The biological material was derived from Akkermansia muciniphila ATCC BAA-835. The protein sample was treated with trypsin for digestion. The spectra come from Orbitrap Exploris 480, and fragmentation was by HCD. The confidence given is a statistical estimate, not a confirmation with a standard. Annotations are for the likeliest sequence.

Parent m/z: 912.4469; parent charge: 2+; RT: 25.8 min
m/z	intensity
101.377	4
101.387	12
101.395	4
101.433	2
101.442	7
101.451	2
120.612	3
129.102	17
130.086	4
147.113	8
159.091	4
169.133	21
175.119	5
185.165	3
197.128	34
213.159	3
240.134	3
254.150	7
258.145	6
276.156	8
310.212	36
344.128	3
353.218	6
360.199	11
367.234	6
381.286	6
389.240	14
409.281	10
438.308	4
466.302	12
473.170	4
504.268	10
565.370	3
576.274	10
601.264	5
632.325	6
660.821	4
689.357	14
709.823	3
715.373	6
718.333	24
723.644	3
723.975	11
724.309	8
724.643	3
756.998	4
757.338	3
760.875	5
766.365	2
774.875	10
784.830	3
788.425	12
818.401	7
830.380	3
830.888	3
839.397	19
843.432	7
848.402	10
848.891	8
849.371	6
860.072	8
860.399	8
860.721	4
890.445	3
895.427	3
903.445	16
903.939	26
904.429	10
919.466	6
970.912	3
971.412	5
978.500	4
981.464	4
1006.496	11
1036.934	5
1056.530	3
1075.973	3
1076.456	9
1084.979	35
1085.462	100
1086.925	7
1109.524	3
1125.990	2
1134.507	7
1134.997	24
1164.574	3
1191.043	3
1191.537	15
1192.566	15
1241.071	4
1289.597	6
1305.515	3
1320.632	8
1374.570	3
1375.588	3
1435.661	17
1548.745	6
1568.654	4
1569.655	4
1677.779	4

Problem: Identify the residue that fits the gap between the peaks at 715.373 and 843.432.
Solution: Observed 128.059, residue mass 128.059, matched to glutamine (Q).

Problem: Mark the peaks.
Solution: y1-H2O (129.102) | y1-NH3 (130.086) | y1 (147.113) | imm. W (159.091) | y2-H2O (258.145) | y2 (276.156) | y3 (389.240) | y4 (504.268) | y5 (632.325) | b10 2+ (660.821) | b11-NH3 2+ (709.823) | b6 (715.373) | b11 2+ (718.333) | b12-NH3 2+ (766.365) | b12 2+ (774.875) | y6 (818.401) | b13-NH3 2+ (830.888) | b13 2+ (839.397) | b7 (843.432) | y13 2+ (848.402) | parent-H2O 2+ (903.445) | parent-NH3 2+ (903.939) | a8 (978.500) | y7 (981.464) | b8 (1006.496) | y8 (1109.524) | a9 (1164.574) | b9 (1192.566) | b10 (1320.632) | b11 (1435.661) | b12 (1548.745) | b13 (1677.779)

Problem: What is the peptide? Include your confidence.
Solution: KRETAEQYWQDLEK (85%)

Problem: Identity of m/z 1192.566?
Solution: The ion b9 gives the peak at m/z 1192.566; it corresponds to the first 9 residues (KRETAEQYW), charge 1+.